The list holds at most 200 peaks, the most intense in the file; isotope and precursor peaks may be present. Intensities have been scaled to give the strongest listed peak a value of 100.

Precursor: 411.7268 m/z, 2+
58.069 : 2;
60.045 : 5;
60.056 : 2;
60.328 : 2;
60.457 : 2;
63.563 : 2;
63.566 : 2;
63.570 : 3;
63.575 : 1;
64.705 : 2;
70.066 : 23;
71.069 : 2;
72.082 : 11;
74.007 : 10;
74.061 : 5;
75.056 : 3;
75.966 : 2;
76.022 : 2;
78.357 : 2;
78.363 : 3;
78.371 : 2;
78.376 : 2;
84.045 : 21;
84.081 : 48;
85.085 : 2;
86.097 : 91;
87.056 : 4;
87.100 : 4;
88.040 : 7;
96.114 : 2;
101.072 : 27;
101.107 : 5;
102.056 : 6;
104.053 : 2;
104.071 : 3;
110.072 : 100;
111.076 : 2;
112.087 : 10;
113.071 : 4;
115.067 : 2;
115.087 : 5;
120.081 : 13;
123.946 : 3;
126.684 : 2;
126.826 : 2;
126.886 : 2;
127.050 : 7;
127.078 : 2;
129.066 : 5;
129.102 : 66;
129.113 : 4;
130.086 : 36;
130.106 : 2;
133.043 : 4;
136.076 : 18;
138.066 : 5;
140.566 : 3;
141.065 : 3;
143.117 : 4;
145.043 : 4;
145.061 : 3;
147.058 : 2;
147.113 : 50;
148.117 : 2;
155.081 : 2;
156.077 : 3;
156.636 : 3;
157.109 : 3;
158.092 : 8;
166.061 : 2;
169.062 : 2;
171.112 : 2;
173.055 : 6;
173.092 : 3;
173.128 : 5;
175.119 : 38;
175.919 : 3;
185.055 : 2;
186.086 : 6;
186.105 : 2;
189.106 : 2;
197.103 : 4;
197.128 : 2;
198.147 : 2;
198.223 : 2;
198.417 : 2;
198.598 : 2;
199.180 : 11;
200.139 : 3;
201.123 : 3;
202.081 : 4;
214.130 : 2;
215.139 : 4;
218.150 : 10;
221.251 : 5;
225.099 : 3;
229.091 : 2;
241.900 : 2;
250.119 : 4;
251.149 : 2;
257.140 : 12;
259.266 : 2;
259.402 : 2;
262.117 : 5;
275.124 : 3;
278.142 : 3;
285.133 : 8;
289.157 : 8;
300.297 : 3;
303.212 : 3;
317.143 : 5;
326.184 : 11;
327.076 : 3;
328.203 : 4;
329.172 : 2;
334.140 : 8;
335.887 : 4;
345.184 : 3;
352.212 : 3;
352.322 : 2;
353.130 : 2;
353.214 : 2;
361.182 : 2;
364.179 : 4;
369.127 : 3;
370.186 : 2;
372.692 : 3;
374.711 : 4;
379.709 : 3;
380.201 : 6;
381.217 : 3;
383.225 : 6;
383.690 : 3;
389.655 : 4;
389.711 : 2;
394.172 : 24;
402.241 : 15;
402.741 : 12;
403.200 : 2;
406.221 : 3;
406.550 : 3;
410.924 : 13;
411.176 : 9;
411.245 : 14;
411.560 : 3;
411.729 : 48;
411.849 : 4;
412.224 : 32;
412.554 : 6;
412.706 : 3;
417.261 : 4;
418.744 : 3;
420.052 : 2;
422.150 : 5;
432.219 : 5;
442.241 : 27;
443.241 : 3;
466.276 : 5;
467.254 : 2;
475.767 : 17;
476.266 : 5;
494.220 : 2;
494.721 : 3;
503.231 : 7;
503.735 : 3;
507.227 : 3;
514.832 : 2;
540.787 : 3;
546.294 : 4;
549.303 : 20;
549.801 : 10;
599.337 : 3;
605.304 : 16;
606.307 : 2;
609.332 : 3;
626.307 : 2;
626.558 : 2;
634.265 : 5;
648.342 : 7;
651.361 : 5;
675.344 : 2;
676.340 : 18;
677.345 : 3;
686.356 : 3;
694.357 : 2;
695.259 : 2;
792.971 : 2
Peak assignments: 147.11 is y1, 218.15 is y2, 381.22 is y3, 214.13 is b2, 442.24 is b4, 605.30 is b5, 676.34 is b6, 129.10 is y1-H2O, 130.09 is y1-NH3, 200.14 is y2-H2O, 201.12 is y2-NH3, 197.10 is b2-NH3, 648.34 is a6, 411.73 is precursor++, 84.08 is K-NH3 immonium, 86.10 is L/I immonium, 88.04 is D immonium, 101.11 is K immonium, 112.09 is R-NH3 immonium, 129.11 is R immonium, 136.08 is Y immonium, 85.09 is K-NH3 immonium M+1, 87.10 is L/I immonium M+1, 130.11 is y1-H2O M+1, 148.12 is y1 M+1, 443.24 is b4 M+1, 606.31 is b5 M+1, 677.35 is b6 M+1
Likeliest peptide: GRLDYAK (0.95)
Modifications: none
Formula: C36H59N11O11
Monoisotopic mass: 821.4396 Da
Matched intensity: 36%
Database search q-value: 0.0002
Protein match: All trans-polyprenyl-diphosphate synthase PDSS2 (PDSS2, Q86YH6)
Protein positions: 341-347
Organism: Homo sapiens

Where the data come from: The sample originates from Homo sapiens. Experimental condition: strain: HEK293; material: cell lysate; extract: GFP-Trap affinity pull-down. Protease used: trypsin. Spectra from Q Exactive HF-X, fragmentation method HCD.